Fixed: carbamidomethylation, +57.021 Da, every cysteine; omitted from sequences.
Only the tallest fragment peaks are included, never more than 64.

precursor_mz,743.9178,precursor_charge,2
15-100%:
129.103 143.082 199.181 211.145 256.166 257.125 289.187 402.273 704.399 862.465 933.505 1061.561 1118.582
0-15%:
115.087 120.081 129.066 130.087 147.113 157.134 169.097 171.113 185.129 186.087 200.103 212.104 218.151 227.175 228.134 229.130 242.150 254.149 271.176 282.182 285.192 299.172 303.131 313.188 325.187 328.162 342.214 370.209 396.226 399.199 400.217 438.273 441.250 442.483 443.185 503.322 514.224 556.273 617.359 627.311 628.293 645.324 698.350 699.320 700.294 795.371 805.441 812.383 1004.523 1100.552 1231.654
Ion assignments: 147.113 is y(1)+, 218.151 is y(2)+, 289.187 is y(3)+, 402.273 is y(4)+, 503.322 is y(5)+, 617.359 is y(6)+, 704.399 is y(7)+, 805.441 is y(8)+, 862.465 is y(9)+, 933.505 is y(10)+, 1061.561 is y(12)+, 1118.582 is y(13)+, 1231.654 is y(14)+, 143.082 is b(2)+, 256.166 is b(3)+, 129.103 is y(1)-H2O+, 130.087 is y(1)-NH3+, 271.176 is y(3)-H2O+, 115.087 is a(2)+, 129.066 is internal-GA, 157.134 is internal-AI-CO, 171.113 is internal-IG, 185.129 is internal-AI, 186.087 is internal-GGA, 199.181 is internal-II-CO, 200.103 is internal-GAA, 227.175 is internal-II, 228.134 is internal-IGG, 257.125 is internal-GGAA, 299.172 is internal-IGGA, 303.131 is internal-TSN, 400.217 is internal-NTLA
Proposed peptides:
#1 AAIIGGAAGTSNTLAAK (99%)
Mods: none | Formula: C63H111N19O22 | Calculated mass: 1485.8151 Da | Precursor error: +4.0 ppm | Intensity explained: 74% | Bonds covered: 14 of 16 | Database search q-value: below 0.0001 | Protein: Nicotinate phosphoribosyltransferase (pncB, A0A0B7H075) | Order not shown by the fragments: G6-A7

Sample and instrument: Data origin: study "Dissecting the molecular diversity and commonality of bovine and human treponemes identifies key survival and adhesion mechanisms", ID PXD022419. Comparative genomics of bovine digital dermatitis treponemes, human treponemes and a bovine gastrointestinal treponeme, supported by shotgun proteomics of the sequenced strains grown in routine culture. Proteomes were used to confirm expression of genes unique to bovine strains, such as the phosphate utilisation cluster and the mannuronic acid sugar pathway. Cell pellets lysed in SDS/DTT with heating and sonication, FASP digestion with trypsin, desalted; nanoLC on a 50 cm C18 column with a 90 min gradient; Q Exactive data-dependent top-10 HCD. Conditions of this sample: material: cell pellet. Digestion enzyme: trypsin. The instrument in this experiment was Q Exactive.